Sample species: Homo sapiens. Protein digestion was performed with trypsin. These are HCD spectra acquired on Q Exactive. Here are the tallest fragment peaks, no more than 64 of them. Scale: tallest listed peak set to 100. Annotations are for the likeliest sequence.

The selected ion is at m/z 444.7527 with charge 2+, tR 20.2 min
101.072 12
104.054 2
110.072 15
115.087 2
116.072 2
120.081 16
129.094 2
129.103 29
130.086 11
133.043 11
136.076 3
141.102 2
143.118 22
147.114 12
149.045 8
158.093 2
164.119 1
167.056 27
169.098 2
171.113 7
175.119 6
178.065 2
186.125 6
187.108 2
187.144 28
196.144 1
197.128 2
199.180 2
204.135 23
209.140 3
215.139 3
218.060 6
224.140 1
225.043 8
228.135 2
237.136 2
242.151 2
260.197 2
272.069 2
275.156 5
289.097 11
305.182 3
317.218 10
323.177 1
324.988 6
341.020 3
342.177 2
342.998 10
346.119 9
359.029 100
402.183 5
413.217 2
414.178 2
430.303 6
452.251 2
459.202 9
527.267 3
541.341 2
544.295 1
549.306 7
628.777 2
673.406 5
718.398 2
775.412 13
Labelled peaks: 101.072 [immonium Q], 129.103 [y_1-18], 130.086 [y_1-17], 133.043 [immonium C(cam)], 143.118 [a_2], 147.114 [y_1], 171.113 [b_2], 186.125 [y_2-18], 187.108 [y_2-17], 204.135 [y_2], 317.218 [y_3], 346.119 [int(GC(cam)Q)], 402.183 [int(C(cam)QL)], 430.303 [y_4], 459.202 [b_4], 541.341 [y_5-17], 718.398 [y_6], 775.412 [y_7]
Proposed peptides:
  LGC(cam)QLLGK	confident, 99%
Modifications: carbamidomethylation on C3
Formula: C38H69N11O11S
Monoisotopic mass: 887.4899 Da
Error: +1.1 ppm
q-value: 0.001
From protein: Leukemia inhibitory factor (LIF, P15018)
Species: Homo sapiens
Precursor neutral mass: 887.491 Da
Residues the ladder does not order: C3-Q4